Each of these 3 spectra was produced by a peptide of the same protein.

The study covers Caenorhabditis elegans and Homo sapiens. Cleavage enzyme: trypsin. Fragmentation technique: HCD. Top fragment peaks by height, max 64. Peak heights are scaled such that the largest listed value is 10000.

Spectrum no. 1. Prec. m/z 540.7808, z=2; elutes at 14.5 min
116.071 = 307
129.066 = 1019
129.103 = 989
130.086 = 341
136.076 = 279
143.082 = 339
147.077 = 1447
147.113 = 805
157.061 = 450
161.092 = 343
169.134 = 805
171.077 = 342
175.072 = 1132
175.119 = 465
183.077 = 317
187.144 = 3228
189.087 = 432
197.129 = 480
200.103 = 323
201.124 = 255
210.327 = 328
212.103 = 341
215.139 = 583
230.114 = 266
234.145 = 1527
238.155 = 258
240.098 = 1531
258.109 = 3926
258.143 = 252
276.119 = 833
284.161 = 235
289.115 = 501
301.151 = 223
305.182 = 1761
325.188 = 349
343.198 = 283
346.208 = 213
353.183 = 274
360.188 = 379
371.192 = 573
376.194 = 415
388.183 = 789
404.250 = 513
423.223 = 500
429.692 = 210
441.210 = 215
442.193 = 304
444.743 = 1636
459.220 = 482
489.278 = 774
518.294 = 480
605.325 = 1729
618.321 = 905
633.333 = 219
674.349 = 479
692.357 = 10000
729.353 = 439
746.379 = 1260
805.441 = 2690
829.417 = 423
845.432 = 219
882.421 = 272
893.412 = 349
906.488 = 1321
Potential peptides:
1) SSTISSNVASK, confident
Peak annotations:
116.071 = 307 unknown
129.066 = 1019 unknown
129.103 = 989 y1-H2O
130.086 = 341 y1-NH3
136.076 = 279 unknown
143.082 = 339 unknown
147.077 = 1447 a2
147.113 = 805 y1
157.061 = 450 b2-H2O
161.092 = 343 internal-ST-CO
169.134 = 805 unknown
171.077 = 342 internal-ST-H2O
175.072 = 1132 b2
175.119 = 465 unknown
183.077 = 317 unknown
187.144 = 3228 internal-TI-CO
189.087 = 432 internal-ST
197.129 = 480 internal-TI-H2O
200.103 = 323 unknown
201.124 = 255 internal-IS
210.327 = 328 unknown
212.103 = 341 unknown
215.139 = 583 internal-TI
230.114 = 266 unknown
234.145 = 1527 y2
238.155 = 258 unknown
240.098 = 1531 unknown
258.109 = 3926 b3-H2O
258.143 = 252 internal-VAS
276.119 = 833 b3
284.161 = 235 unknown
289.115 = 501 internal-SSN
301.151 = 223 internal-SNV
305.182 = 1761 y3
325.188 = 349 unknown
343.198 = 283 unknown
346.208 = 213 unknown
353.183 = 274 unknown
360.188 = 379 unknown
371.192 = 573 b4-H2O
376.194 = 415 unknown
388.183 = 789 internal-SSNV
404.250 = 513 y4
423.223 = 500 unknown
429.692 = 210 unknown
441.210 = 215 unknown
442.193 = 304 unknown
444.743 = 1636 y9-H2O++
459.220 = 482 unknown
489.278 = 774 unknown
518.294 = 480 y5
605.325 = 1729 y6
618.321 = 905 unknown
633.333 = 219 unknown
674.349 = 479 y7-H2O
692.357 = 10000 y7
729.353 = 439 unknown
746.379 = 1260 unknown
805.441 = 2690 y8
829.417 = 423 unknown
845.432 = 219 unknown
882.421 = 272 unknown
893.412 = 349 unknown
906.488 = 1321 y9

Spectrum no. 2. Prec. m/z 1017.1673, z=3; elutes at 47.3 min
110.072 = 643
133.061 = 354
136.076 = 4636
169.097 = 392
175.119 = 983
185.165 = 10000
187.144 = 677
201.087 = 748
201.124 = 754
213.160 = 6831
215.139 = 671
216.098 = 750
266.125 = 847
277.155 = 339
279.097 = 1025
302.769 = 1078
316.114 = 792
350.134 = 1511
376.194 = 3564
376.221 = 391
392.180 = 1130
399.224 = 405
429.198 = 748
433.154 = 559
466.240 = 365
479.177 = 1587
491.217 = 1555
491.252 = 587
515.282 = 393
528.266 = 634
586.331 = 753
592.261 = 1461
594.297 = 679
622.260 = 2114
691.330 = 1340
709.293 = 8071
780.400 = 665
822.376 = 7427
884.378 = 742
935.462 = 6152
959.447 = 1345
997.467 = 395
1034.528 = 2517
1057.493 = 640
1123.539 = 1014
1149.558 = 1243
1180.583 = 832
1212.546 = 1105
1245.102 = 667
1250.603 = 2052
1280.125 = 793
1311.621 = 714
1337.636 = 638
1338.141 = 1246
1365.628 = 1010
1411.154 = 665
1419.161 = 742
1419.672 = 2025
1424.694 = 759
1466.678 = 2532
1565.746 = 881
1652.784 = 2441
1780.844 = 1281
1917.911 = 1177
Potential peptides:
1) VLYDAEISQIHQSVTDTN[+0.9840]VILSMDNSR, confident
Peak annotations:
110.072 = 643 imm H
133.061 = 354 unknown
136.076 = 4636 imm Y
169.097 = 392 unknown
175.119 = 983 y1
185.165 = 10000 a2
187.144 = 677 unknown
201.087 = 748 internal-AE
201.124 = 754 internal-IS
213.160 = 6831 b2
215.139 = 671 unknown
216.098 = 750 internal-SQ
266.125 = 847 internal-HQ
277.155 = 339 internal-LY
279.097 = 1025 internal-YD
302.769 = 1078 unknown
316.114 = 792 internal-DAE
350.134 = 1511 internal-YDA
376.194 = 3564 y3
376.221 = 391 b3
392.180 = 1130 internal-LYD
399.224 = 405 unknown
429.198 = 748 internal-DAEI
433.154 = 559 internal-TDTN[+0.9840]
466.240 = 365 internal-SQIH
479.177 = 1587 internal-YDAE
491.217 = 1555 y4
491.252 = 587 b4
515.282 = 393 unknown
528.266 = 634 unknown
586.331 = 753 unknown
592.261 = 1461 unknown
594.297 = 679 unknown
622.260 = 2114 y5
691.330 = 1340 b6
709.293 = 8071 y6
780.400 = 665 unknown
822.376 = 7427 y7
884.378 = 742 unknown
935.462 = 6152 y8
959.447 = 1345 y17++
997.467 = 395 unknown
1034.528 = 2517 y9
1057.493 = 640 unknown
1123.539 = 1014 y20++
1149.558 = 1243 y10
1180.583 = 832 unknown
1212.546 = 1105 unknown
1245.102 = 667 unknown
1250.603 = 2052 y11
1280.125 = 793 b23++
1311.621 = 714 unknown
1337.636 = 638 b24++
1338.141 = 1246 b24++ M+1
1365.628 = 1010 y12
1411.154 = 665 unknown
1419.161 = 742 y25++
1419.672 = 2025 y25++ M+1
1424.694 = 759 unknown
1466.678 = 2532 y13
1565.746 = 881 y14
1652.784 = 2441 y15
1780.844 = 1281 y16
1917.911 = 1177 y17

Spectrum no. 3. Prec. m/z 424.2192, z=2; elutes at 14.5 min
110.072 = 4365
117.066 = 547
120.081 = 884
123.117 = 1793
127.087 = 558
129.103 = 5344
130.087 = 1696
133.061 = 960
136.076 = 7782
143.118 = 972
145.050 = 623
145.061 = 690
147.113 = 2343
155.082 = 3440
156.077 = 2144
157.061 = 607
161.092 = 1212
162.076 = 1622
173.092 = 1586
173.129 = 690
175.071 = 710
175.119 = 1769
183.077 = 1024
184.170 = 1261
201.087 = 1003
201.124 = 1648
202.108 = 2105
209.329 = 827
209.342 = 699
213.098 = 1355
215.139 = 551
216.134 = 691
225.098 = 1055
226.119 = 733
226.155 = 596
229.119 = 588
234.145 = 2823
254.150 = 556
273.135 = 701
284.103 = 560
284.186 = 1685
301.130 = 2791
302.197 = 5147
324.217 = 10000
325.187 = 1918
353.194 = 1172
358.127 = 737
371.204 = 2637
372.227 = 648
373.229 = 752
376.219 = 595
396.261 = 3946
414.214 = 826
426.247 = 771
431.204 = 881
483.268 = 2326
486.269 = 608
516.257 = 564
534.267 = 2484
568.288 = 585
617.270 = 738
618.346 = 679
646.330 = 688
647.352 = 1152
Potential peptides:
1) EALYHSK, confident
Peak annotations:
110.072 = 4365 imm H
117.066 = 547 unknown
120.081 = 884 unknown
123.117 = 1793 unknown
127.087 = 558 unknown
129.103 = 5344 y1-H2O
130.087 = 1696 y1-NH3
133.061 = 960 unknown
136.076 = 7782 imm Y
143.118 = 972 unknown
145.050 = 623 unknown
145.061 = 690 unknown
147.113 = 2343 y1
155.082 = 3440 unknown
156.077 = 2144 unknown
157.061 = 607 unknown
161.092 = 1212 unknown
162.076 = 1622 unknown
173.092 = 1586 a2
173.129 = 690 unknown
175.071 = 710 unknown
175.119 = 1769 unknown
183.077 = 1024 b2-H2O
184.170 = 1261 unknown
201.087 = 1003 b2
201.124 = 1648 unknown
202.108 = 2105 unknown
209.329 = 827 unknown
209.342 = 699 unknown
213.098 = 1355 unknown
215.139 = 551 unknown
216.134 = 691 y2-H2O
225.098 = 1055 unknown
226.119 = 733 unknown
226.155 = 596 unknown
229.119 = 588 unknown
234.145 = 2823 y2
254.150 = 556 unknown
273.135 = 701 unknown
284.103 = 560 unknown
284.186 = 1685 unknown
301.130 = 2791 unknown
302.197 = 5147 unknown
324.217 = 10000 unknown
325.187 = 1918 unknown
353.194 = 1172 y3-H2O
358.127 = 737 unknown
371.204 = 2637 y3
372.227 = 648 unknown
373.229 = 752 unknown
376.219 = 595 unknown
396.261 = 3946 unknown
414.214 = 826 internal-LYH
426.247 = 771 unknown
431.204 = 881 unknown
483.268 = 2326 unknown
486.269 = 608 unknown
516.257 = 564 y4-H2O
534.267 = 2484 y4
568.288 = 585 unknown
617.270 = 738 unknown
618.346 = 679 unknown
646.330 = 688 unknown
647.352 = 1152 y5

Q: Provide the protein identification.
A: Keratin, type II cytoskeletal 2 epidermal (KRT2, P35908, Homo sapiens).

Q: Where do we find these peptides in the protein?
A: VLYDAEISQIHQSVTDTNVILSMDNSR (315-341), EALYHSK (368-374), SSTISSNVASK (505-515).

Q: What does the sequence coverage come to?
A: Coverage: 45 of 639 residues, 7%.